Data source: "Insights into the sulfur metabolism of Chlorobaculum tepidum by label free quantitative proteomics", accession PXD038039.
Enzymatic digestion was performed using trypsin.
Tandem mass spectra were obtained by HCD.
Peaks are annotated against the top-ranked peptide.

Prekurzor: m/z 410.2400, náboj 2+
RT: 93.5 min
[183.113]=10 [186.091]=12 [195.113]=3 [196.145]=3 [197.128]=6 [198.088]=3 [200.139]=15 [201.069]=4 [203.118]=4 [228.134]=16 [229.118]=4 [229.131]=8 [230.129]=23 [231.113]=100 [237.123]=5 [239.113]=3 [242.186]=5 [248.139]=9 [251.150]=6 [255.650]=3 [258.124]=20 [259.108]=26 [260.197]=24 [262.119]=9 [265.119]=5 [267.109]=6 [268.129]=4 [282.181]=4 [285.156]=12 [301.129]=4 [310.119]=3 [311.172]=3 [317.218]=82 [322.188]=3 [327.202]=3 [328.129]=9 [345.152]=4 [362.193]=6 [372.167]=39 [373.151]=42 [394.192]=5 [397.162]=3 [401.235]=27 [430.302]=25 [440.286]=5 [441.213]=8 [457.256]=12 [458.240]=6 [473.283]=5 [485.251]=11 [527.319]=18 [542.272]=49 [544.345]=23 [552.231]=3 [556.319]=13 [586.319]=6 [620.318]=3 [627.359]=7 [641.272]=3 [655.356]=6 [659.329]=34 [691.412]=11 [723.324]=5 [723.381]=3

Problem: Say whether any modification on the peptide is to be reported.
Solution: Modifications to report: none.

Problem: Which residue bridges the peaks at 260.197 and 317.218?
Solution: The match is glycine (G): gap 57.021, residue mass 57.021.

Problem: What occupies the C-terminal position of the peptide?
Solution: K, lysine.

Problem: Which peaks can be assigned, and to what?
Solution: {"y2": 260.20, "y3": 317.22, "y4": 430.30, "y5": 544.35, "y6": 691.41, "y2-H2O": 242.19, "y5-NH3": 527.32, "b2-H2O": 258.12, "b2-NH3": 259.11, "b3-H2O": 372.17, "b3-NH3": 373.15, "b4-H2O": 485.25, "b5-H2O": 542.27, "b6-H2O": 655.36, "a2": 248.14, "precursor-H2O^2+": 401.24, "NI-CO internal": 200.14, "NI internal": 228.13, "FN internal": 262.12, "NIG internal": 285.16}

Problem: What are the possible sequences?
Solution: QFNIGLK - 0.99

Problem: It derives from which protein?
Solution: Outer membrane efflux protein, putative (CT1347, Q8KCR6), residues 189 to 195.

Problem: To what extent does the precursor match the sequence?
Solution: Calculation gives m/z 410.2398, hence an error of +0.5 ppm.

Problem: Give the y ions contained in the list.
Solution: y2, y3, y4, y5 and y6.